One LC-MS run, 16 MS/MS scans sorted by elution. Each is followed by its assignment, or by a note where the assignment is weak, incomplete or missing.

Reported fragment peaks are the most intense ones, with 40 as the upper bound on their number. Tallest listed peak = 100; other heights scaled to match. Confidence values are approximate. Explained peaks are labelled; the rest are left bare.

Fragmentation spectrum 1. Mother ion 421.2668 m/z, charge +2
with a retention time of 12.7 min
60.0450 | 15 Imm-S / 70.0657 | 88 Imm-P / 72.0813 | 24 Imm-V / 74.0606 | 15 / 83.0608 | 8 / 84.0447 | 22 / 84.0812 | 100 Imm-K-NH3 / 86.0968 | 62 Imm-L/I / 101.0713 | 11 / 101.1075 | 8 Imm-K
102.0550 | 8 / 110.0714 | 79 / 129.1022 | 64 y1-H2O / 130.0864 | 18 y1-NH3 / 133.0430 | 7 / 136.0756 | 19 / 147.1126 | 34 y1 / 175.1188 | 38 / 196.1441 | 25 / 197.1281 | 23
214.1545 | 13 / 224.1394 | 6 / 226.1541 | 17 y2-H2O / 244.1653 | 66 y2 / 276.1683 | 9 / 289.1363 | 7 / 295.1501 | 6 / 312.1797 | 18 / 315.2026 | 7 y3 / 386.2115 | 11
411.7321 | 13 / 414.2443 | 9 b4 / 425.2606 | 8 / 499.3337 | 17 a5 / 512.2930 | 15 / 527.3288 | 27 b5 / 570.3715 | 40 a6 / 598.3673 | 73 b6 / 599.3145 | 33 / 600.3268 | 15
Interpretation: RAVSIAPK, 75%

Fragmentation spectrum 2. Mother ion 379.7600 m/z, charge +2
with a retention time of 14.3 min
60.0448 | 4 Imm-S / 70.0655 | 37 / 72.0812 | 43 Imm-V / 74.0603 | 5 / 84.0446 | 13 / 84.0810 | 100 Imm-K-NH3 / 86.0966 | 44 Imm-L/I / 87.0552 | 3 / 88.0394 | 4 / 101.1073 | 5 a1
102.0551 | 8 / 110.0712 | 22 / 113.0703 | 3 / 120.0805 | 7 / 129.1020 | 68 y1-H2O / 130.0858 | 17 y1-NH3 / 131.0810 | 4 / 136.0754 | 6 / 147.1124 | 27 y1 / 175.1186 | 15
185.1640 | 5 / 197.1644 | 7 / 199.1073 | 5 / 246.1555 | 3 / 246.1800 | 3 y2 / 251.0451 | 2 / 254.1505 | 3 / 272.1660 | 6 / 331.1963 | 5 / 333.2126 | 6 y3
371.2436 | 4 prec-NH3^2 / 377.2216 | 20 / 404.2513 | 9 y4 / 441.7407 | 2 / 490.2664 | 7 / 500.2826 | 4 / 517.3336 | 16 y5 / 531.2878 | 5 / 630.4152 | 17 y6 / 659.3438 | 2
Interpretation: KLIASVK, 95%
PTMs: none
Molecular formula: C35H67N9O9
Precursor mass error: -1.0 ppm
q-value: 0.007
Residues whose order the peaks leave open: none

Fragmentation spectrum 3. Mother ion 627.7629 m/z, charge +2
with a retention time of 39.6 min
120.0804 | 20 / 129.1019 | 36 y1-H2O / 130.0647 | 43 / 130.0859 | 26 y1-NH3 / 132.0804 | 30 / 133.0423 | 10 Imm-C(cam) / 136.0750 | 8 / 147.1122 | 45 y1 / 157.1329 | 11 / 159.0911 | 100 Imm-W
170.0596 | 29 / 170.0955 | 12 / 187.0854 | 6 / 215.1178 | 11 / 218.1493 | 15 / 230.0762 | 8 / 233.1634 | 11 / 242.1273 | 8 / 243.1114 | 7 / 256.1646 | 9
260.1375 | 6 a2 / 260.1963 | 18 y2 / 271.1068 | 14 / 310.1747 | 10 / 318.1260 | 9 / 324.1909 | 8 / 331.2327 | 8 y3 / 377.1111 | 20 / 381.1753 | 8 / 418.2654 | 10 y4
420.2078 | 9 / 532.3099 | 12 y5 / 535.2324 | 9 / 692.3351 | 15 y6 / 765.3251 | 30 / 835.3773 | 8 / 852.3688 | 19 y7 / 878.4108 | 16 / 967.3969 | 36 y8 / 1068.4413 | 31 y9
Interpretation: WTDC[Carbamidomethyl]C[Carbamidomethyl]NSAIK, 99%
PTMs: carbamidomethylation on C4 and carbamidomethylation on C5
Molecular formula: C51H79N15O18S2
Precursor mass error: -4.5 ppm
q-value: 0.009
Residues whose order the peaks leave open: none
Further peaks fit a co-eluting peptide: DNM[Oxidation]ITEDSDAK, 2+, precursor 627.76. Ions: y2 = 218.15, b2 = 230.08, b3 = 377.11, y4 = 420.21, y5 = 535.23, y7 = 765.33, y8 = 878.41

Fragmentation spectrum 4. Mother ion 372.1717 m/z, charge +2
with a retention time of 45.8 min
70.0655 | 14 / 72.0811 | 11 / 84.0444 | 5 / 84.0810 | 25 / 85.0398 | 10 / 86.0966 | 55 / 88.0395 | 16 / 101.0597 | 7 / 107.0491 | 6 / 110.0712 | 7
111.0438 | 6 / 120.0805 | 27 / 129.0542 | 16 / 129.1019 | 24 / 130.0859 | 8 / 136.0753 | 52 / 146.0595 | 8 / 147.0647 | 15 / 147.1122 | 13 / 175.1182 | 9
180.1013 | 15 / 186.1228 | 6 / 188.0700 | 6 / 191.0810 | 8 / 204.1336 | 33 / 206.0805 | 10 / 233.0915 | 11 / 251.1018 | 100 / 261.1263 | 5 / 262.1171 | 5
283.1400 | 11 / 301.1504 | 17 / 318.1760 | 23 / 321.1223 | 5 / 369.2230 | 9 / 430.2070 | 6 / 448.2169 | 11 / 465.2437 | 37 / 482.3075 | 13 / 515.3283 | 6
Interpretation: none found

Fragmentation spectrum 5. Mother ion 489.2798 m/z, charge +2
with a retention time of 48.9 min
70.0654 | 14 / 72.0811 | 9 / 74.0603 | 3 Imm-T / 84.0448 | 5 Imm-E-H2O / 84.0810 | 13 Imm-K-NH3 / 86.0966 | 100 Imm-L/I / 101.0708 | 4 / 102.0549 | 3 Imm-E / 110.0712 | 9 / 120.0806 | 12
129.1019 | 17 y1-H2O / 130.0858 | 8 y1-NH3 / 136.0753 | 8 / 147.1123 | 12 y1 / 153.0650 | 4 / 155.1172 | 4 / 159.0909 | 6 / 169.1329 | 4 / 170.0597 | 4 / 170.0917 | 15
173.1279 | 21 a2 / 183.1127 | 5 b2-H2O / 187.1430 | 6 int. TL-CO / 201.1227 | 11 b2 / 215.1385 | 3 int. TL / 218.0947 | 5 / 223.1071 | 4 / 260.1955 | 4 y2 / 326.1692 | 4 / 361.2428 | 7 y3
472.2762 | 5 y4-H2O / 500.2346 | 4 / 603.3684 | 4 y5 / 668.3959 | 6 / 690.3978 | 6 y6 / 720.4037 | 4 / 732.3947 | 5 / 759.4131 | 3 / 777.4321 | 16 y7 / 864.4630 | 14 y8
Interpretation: LSSSIETLK, 98%
PTMs: none
Molecular formula: C42H76N10O16
Precursor mass error: +1.0 ppm
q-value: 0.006
Residues whose order the peaks leave open: I5-E6

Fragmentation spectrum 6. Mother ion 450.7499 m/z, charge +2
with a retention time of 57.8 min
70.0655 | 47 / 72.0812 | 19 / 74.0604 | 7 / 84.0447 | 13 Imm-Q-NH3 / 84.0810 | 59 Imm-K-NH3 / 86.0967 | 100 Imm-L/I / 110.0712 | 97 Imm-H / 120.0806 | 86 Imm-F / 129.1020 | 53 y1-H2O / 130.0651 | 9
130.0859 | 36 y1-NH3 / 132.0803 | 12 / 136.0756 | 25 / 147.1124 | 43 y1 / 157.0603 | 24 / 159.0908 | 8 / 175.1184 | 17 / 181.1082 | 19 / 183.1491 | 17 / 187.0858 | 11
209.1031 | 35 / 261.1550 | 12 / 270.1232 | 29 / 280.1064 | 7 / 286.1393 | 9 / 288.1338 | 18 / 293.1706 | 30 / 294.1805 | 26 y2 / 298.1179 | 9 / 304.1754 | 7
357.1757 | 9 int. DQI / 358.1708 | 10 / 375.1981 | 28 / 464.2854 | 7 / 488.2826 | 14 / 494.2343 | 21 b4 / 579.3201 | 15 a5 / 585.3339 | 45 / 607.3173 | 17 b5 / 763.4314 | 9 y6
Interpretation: HDQIIFK, 40%; else IQDHIFK, 30%
Different peptides fit this precursor.

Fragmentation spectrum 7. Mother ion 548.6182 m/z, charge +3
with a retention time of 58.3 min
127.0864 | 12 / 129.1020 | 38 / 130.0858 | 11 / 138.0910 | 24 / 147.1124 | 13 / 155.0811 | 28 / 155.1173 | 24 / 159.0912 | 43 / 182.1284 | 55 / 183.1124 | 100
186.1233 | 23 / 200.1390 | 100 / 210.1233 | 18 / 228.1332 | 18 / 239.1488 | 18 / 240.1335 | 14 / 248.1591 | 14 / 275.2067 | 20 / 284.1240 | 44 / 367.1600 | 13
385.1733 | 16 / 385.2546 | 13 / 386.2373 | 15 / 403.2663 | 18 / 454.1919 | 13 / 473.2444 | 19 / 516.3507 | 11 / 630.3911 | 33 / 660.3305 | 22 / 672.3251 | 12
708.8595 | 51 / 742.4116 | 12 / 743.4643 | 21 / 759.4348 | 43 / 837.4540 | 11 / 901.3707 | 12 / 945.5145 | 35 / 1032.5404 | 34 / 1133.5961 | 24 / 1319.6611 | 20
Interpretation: unidentified

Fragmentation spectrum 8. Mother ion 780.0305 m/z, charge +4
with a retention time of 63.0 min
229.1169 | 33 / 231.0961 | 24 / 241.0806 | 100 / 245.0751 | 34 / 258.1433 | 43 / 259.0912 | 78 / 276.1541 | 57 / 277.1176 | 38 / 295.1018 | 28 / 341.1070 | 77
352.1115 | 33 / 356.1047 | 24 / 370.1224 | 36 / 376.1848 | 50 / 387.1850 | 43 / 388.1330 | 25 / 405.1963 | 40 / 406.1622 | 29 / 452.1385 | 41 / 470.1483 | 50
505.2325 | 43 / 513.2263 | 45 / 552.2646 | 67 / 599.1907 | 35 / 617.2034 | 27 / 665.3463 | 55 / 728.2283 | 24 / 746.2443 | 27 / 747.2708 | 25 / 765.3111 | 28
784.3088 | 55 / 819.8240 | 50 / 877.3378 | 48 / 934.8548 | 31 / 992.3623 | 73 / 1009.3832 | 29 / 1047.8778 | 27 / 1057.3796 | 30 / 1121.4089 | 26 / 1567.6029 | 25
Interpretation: no confident match

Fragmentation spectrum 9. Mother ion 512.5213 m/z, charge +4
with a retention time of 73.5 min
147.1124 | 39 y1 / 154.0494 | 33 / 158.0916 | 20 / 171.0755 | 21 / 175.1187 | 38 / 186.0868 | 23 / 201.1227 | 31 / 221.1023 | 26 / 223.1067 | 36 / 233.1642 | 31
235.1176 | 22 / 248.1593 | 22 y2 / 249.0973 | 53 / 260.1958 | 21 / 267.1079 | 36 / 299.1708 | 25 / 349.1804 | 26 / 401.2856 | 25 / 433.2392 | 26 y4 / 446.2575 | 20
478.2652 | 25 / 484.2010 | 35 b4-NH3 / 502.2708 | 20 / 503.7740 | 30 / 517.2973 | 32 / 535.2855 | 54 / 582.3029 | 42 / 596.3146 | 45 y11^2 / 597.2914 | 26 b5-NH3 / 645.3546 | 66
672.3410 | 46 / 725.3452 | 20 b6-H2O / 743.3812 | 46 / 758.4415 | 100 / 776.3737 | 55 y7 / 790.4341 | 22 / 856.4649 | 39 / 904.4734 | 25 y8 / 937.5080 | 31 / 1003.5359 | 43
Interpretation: QEKDLEISSLKDEVANTK, 90%
PTMs: none
Molecular formula: C86H147N23O34
Precursor mass error: +3.9 ppm
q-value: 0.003
Residues whose order the peaks leave open: Q1-I7, S8-L10, D12-V14, A15-N16

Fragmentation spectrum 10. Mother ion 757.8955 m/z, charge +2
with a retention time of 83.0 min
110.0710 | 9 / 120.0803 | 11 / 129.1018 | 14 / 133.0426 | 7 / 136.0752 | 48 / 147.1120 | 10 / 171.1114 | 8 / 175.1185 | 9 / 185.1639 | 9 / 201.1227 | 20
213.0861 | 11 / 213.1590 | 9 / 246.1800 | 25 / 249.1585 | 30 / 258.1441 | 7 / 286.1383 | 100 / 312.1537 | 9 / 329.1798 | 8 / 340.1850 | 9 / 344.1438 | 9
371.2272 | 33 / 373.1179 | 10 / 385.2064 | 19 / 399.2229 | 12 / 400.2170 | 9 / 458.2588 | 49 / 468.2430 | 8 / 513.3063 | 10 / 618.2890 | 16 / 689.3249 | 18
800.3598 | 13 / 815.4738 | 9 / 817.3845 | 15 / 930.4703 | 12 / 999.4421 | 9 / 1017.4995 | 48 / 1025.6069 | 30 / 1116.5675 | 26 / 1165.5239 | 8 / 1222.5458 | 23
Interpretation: not identified

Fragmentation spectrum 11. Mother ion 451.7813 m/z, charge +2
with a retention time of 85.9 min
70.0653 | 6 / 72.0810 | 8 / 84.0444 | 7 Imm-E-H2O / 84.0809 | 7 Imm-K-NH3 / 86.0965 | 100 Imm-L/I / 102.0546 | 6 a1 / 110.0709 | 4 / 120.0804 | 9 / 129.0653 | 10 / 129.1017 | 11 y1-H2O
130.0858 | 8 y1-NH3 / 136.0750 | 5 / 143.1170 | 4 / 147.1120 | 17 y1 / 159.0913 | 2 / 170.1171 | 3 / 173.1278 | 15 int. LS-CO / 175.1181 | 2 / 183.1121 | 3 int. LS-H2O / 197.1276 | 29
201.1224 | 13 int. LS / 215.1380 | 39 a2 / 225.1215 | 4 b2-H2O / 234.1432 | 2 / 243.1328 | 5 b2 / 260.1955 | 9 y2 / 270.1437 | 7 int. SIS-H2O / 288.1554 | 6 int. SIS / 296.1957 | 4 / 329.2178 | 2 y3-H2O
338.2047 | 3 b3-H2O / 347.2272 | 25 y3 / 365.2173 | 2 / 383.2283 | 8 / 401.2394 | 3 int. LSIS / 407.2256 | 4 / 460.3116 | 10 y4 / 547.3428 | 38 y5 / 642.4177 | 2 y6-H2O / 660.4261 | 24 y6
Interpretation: EILSISLK, 98%
PTMs: none
Molecular formula: C41H75N9O13
Precursor mass error: -0.4 ppm
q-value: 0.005
Residues whose order the peaks leave open: E1-I2

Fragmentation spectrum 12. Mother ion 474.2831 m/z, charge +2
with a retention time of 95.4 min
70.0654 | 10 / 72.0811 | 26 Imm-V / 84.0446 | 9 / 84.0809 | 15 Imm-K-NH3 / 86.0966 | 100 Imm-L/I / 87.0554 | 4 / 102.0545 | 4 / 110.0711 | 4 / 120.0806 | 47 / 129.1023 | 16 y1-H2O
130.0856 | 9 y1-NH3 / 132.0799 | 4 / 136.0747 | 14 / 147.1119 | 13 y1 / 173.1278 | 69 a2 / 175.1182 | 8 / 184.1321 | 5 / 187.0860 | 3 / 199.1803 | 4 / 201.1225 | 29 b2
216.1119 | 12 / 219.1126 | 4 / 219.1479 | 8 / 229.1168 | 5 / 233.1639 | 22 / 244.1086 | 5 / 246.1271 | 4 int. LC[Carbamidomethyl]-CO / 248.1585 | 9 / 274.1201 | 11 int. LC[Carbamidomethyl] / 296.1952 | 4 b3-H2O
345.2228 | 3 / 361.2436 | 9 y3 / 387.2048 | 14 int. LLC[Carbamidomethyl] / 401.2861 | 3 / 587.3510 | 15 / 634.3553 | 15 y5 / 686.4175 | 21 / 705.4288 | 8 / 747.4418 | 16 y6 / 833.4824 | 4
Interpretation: TVLLC[Carbamidomethyl]TIK, 65%

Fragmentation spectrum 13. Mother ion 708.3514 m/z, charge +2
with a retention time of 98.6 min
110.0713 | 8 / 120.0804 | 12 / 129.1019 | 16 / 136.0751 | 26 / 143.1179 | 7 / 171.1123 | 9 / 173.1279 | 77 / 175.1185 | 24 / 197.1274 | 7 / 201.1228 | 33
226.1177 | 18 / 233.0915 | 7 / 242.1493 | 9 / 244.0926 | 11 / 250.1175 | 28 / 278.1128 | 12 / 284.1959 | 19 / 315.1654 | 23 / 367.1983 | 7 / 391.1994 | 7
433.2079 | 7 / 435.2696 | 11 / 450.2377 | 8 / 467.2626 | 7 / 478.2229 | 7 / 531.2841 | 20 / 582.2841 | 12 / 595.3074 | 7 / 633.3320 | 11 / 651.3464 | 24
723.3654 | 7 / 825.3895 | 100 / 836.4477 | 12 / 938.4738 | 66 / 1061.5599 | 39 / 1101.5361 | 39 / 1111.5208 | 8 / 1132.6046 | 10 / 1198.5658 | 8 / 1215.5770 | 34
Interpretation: none found
A peptide near this m/z would explain some peaks: LGIAPQIQDLYGK, 2+, precursor 708.40. Ions: b2 = 171.11, b3 = 284.20, y3 = 367.20, y5 = 595.31, y6 = 723.37, y7 = 836.45, y9 = 1061.56, y10 = 1132.60

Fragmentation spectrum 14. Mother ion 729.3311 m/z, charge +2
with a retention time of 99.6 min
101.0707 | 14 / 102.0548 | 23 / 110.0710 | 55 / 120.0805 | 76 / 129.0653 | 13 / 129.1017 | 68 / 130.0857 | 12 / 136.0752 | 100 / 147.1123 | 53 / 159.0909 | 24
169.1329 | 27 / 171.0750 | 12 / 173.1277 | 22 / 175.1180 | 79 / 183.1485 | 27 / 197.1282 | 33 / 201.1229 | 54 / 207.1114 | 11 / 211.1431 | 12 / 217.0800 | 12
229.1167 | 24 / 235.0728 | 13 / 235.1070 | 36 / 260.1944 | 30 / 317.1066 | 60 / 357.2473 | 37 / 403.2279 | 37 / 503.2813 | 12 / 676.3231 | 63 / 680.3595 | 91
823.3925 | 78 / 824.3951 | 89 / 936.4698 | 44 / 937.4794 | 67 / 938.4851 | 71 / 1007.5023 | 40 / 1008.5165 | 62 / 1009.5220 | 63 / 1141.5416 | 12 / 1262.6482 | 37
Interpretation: none found

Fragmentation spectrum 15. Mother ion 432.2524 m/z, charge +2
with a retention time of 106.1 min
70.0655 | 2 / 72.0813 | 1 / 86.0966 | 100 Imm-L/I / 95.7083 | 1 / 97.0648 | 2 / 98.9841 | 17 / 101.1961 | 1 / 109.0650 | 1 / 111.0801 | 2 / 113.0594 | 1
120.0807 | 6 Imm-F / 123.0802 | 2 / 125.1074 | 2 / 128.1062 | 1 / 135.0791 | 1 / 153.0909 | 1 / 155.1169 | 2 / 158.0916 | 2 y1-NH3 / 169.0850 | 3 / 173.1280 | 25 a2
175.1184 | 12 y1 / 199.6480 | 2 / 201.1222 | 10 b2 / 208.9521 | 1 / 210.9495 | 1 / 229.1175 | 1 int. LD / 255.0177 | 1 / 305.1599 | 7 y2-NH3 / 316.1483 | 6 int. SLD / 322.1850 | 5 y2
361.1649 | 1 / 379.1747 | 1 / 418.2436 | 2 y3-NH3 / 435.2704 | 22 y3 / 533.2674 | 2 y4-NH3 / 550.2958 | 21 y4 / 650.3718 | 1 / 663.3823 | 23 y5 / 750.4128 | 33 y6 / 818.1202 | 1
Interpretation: LSLDIFR, 50%; else ISLDLFR, 50%
I/L variants: identical fragment masses.

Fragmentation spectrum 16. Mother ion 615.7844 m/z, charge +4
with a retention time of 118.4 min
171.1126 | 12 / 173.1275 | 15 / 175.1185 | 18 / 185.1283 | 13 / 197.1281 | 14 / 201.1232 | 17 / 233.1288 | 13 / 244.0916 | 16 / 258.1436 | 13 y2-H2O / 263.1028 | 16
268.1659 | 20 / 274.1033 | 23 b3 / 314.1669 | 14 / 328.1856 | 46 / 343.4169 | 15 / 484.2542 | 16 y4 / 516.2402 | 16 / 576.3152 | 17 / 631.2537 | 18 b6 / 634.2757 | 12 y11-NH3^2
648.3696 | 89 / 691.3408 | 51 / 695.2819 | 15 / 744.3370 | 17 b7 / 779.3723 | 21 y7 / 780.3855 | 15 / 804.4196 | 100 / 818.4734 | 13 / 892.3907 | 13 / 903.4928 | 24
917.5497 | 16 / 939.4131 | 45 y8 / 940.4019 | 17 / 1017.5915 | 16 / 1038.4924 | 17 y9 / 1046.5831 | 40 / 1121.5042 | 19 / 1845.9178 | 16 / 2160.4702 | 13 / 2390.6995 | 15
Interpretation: TGDVEEIVFDAVM[Oxidation]VC[Carbamidomethyl]TGHHAEK, 90%
PTMs: oxidation on M13 and carbamidomethylation on C15
Molecular formula: C104H162N28O37S2
Precursor mass error: -0.5 ppm
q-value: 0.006
Residues whose order the peaks leave open: T1-D3, V4-E6, V8-M13, T16-H18, H19-K22

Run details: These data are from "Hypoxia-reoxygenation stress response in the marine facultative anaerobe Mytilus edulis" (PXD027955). Taxonomy: Mytilus edulis. Proteins were cut into peptides with trypsin. The spectra were recorded on Q Exactive.